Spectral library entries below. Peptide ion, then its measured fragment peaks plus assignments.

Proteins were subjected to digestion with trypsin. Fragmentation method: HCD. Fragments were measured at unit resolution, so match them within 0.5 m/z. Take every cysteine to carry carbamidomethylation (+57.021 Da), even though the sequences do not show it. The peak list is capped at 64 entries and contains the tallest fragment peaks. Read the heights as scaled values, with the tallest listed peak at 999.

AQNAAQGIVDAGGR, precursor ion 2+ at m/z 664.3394
129.1	265	?
157.2	189	y1-H2O+
174.5	139	?
183.2	303	b2-NH3+
186.2	433	?
187.1	190	?
200.2	613	b2+
203.3	317	?
244.0	173	?
257.1	232	?
272.1	166	?
289.2	150	y3+
297.0	156	?
314.3	340	b3+
318.1	157	?
342.2	160	?
350.1	191	?
351.1	165	?
357.2	151	a4+
360.3	726	y4+
368.3	304	b4-NH3+
369.3	144	?
372.1	223	?
384.5	150	?
385.3	315	b4+
389.2	152	?
404.1	351	?
410.9	204	?
463.3	255	?
475.3	258	y5+
479.4	173	?
560.4	147	?
574.4	532	y6+
575.4	200	y6+ isotope
580.9	194	?
588.3	163	?
600.3	149	?
611.1	150	?
624.0	335	?
629.4	178	?
647.5	316	?
677.5	163	?
705.5	147	?
717.1	204	?
719.3	151	?
730.3	141	?
744.6	790	y8+
745.5	336	y8+ isotope
803.5	224	?
854.6	202	y9-H2O+
855.5	181	?
872.6	607	y9+
873.6	314	y9+ isotope
901.5	145	?
942.0	183	?
943.6	999	y10+
944.6	252	y10+ isotope
945.7	178	?
987.6	144	?
1014.6	237	y11+
1015.7	523	?
1128.9	264	?
1129.8	369	?
1130.7	140	?
Match probability: 0.99

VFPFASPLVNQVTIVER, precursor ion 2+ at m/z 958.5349
157.1	132	?
185.3	156	?
187.3	247	?
202.1	154	?
217.1	220	?
226.1	132	?
239.2	160	?
271.1	152	?
273.9	129	?
285.0	141	?
316.2	255	a3+
332.0	167	?
349.1	129	?
362.3	125	?
403.1	421	y3+
412.2	257	?
417.1	152	?
428.2	192	?
450.3	200	?
478.3	127	?
499.3	165	?
502.4	320	?
524.5	180	?
565.2	135	?
581.3	153	?
582.4	134	?
611.6	154	?
617.3	154	?
639.4	196	?
688.6	285	?
695.5	126	?
731.4	143	?
792.5	214	?
835.8	281	y15++
844.8	181	y7+
856.6	133	?
863.5	193	?
884.9	224	?
885.5	200	?
890.3	157	?
928.2	206	?
940.5	143	?
941.4	150	?
949.4	200	?
950.3	206	?
953.1	361	?
955.5	125	?
1023.9	126	?
1099.6	182	?
1113.1	152	?
1166.0	135	?
1243.6	151	?
1249.9	157	y11-H2O+
1262.9	247	?
1268.0	999	y11+
1268.9	222	y11+ isotope
1355.0	289	y12+
1392.1	149	?
1412.1	158	?
1426.1	182	y13+
1520.9	161	?
1573.2	220	y14+
1594.6	131	?
1670.3	200	y15+
Match probability: 0.98

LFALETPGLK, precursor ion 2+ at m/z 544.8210
120.2	599	imm(F)
129.1	378	y1-H2O+
130.0	228	?
133.0	447	?
135.1	316	?
143.2	303	?
147.1	375	y1+
159.1	327	?
165.1	366	?
171.1	595	?
175.2	479	?
183.1	273	?
193.1	262	?
199.3	279	?
201.1	184	?
202.4	194	?
204.4	227	?
213.2	266	?
228.1	184	?
229.2	669	?
233.3	999	a2+
234.2	181	?
243.2	294	b2-H2O+ or y2-NH3+
245.2	417	?
246.2	188	?
261.3	475	b2+
268.4	277	?
279.2	202	?
281.1	186	?
298.1	276	?
342.1	199	?
354.2	179	?
374.4	184	?
385.2	213	?
396.2	576	?
414.4	639	y4+
427.1	234	?
444.9	212	?
455.4	202	?
460.3	238	?
471.1	211	?
474.0	242	?
480.5	259	?
485.4	181	?
489.4	225	?
491.2	278	?
497.4	215	y5-H2O+
500.5	185	?
508.2	223	?
509.2	212	?
515.5	199	y5+
516.5	179	?
526.4	889	?
532.6	412	?
618.7	254	?
644.4	295	y6+
648.3	428	?
679.4	198	?
713.4	191	?
766.2	194	?
828.7	966	y8+
829.5	290	?
860.6	290	?
975.7	195	y9+
Match probability: 0.99

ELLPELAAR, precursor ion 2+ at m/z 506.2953
102.2	47	a1+
110.1	74	?
116.2	50	?
129.1	203	?
130.2	57	?
133.1	79	?
157.1	49	y1-H2O+
171.2	350	?
175.2	126	y1+
183.2	66	?
187.2	77	?
197.1	49	?
199.2	373	?
201.2	67	?
211.2	59	?
213.2	55	?
215.2	255	a2+
225.2	126	b2-H2O+
227.2	172	?
232.2	52	?
241.1	58	?
242.3	86	?
243.3	337	b2+
248.2	52	?
253.2	60	?
294.1	64	?
300.2	143	y3-NH3+
328.6	172	?
335.3	70	?
342.9	47	?
355.9	110	?
383.2	48	?
385.3	100	y7++
397.3	60	?
401.1	81	?
411.2	54	?
416.5	51	?
430.3	155	y4+
434.5	50	?
444.3	53	?
453.2	50	?
470.0	94	?
476.4	51	?
484.2	48	?
488.3	491	?
489.3	72	?
508.4	50	?
559.3	169	y5+
560.3	54	y5+ isotope
594.8	62	?
599.5	348	?
600.5	84	?
639.4	77	y6-NH3+
644.7	62	?
656.5	999	y6+
657.5	173	y6+ isotope
700.6	166	?
701.5	46	?
769.6	180	y7+
770.7	50	y7+ isotope
780.8	46	?
795.7	58	?
813.6	497	?
814.7	134	?
Match probability: 0.99

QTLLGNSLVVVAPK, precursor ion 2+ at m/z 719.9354
129.1	175	y1-H2O+
136.1	220	?
147.2	218	y1+
159.1	169	?
173.1	371	?
175.1	222	?
178.1	715	?
185.1	302	?
199.2	208	?
202.2	230	a2+
212.1	344	b2-H2O+
213.2	244	?
227.3	445	?
230.2	390	b2+
244.2	350	y2+
297.2	196	y3-H2O+
308.1	360	?
315.3	373	y3+ or a3+
325.2	218	b3-H2O+
343.2	412	b3+
358.3	253	?
359.2	209	?
375.2	241	?
414.2	214	y4+
416.2	210	?
463.2	220	?
471.5	160	?
483.0	255	?
513.7	419	y5+ or b5+
552.4	200	?
570.4	257	?
577.5	262	?
581.3	180	?
589.3	168	?
597.3	177	?
609.5	199	b6-H2O+
636.4	192	?
637.4	238	?
640.1	177	?
674.4	202	?
675.8	248	?
689.5	191	?
701.7	317	?
702.4	179	?
711.1	649	parent-H2O++
724.8	221	?
725.6	184	?
733.2	187	?
740.5	167	?
775.3	194	?
809.4	257	b8-H2O+
833.2	170	?
836.6	214	?
874.6	179	?
908.8	294	?
909.7	217	?
943.1	196	?
957.2	188	?
983.8	999	y10+
1007.8	185	b10-H2O+
1009.2	322	?
1022.7	176	?
1096.9	307	y11+
1209.8	281	y12+
Match probability: 0.95